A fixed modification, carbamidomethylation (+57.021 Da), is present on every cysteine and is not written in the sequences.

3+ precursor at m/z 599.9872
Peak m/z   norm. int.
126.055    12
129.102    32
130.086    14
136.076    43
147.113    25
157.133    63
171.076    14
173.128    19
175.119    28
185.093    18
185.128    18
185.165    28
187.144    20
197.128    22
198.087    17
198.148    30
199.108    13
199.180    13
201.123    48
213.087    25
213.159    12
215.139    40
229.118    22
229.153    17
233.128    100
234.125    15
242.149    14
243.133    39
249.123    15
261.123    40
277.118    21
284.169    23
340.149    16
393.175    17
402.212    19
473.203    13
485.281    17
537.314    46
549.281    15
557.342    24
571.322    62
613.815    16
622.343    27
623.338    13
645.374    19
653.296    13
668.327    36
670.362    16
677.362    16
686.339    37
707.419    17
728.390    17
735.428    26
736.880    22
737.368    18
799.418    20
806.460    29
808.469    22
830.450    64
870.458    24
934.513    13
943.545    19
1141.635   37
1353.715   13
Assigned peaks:
830.45,y7
157.13,a2
571.32,y10^2
136.08,Y immonium
1141.64,y10
129.10,y1-H2O
147.11,y1
284.17,y2
645.37,y5
185.13,b2
677.36,y12^2
130.09,y1-NH3
473.20,int(PYPD)
1353.72,y12
Peptide: ALPYPDPTIGQFTIHK
Chance of being right: 0.99
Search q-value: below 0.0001; Protein: Heat shock 70 kDa protein 4a (hspa4a, Q7ZU46); Location: 451-466; Organism: Danio rerio; Precursor neutral mass: 1796.940 Da; Stretches of unproven order: A1-L2, P3-Y4, P5-D6, P7-I9, G10-Q11, F12-I14
Probably co-isolated: QSLEIDLQALHNM(ox)IR, 3+, precursor 599.65. Ions: y1 175.12, y4 549.28, b6 686.34, b7 799.42, y7 870.46

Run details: The sample under study is from Danio rerio. Conditions of this sample: material: whole brain homogenate. Protein digestion was performed with trypsin. The experiment used Q Exactive as its mass spectrometer.